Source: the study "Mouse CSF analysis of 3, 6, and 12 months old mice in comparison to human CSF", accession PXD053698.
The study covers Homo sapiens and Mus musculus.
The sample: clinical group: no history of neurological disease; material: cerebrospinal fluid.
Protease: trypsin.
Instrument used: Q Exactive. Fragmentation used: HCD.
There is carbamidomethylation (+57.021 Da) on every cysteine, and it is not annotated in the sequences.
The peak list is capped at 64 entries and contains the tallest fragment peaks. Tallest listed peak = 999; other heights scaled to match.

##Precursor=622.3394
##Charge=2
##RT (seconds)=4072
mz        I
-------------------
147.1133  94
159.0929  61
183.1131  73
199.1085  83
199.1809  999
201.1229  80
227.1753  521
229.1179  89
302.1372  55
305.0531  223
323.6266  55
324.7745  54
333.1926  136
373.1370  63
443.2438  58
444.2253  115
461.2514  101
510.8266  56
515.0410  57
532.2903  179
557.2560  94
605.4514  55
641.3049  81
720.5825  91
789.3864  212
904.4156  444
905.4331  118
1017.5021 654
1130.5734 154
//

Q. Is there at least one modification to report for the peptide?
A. No, none to report.

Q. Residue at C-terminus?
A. It is lysine (K).

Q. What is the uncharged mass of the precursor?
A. Taking the proton mass 1.00728 off the m/z and then multiplying by 2 gives 1242.664 Da.

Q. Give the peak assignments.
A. 147.1133 -> y1 +K, 333.1926 -> y2 +W, 461.2514 -> y3 +Q, 532.2903 -> y4 +A, 789.3864 -> y6 +EQ, 904.4156 -> y7 +D, 1017.5021 -> y8 +L, 1130.5734 -> y9 +L, 227.1753 -> b2 +IL, 443.2438 -> y3-H2O, 444.2253 -> y3-NH3, 199.1809 -> a2, 201.1229 -> LD-CO internal, 229.1179 -> LD internal, 373.1370 -> DEQ internal, 159.0929 -> immonium W

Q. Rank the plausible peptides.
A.
1. ILLDEQAQWK: 0.99

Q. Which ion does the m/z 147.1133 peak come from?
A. The identity of the m/z 147.1133 peak is y1: the last residue (K), charge 1+.